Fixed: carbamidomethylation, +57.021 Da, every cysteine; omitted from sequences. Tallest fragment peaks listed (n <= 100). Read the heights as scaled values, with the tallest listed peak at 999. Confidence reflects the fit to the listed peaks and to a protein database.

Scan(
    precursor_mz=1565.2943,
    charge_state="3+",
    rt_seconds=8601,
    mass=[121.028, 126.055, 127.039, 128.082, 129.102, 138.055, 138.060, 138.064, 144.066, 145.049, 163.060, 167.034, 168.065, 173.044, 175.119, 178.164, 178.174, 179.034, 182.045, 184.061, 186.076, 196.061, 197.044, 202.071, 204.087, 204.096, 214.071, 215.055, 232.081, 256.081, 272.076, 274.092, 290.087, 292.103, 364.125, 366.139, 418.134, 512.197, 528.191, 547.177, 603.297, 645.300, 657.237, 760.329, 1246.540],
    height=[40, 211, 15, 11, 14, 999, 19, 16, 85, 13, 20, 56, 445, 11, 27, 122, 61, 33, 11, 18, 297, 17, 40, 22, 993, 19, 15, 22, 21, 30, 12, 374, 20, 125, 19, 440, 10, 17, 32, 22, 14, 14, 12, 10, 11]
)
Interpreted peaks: -
Best candidate: no peptide assigned

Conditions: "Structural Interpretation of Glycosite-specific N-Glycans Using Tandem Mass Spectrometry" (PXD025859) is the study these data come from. The sample: organism: Mus musculus; material: brain; treatment: untreated; extract: C18 desalting, MAX then HILIC glycopeptide enrichment. Digested with trypsin. For these measurements the instrument was Orbitrap Fusion Lumos and fragmentation was done by HCD.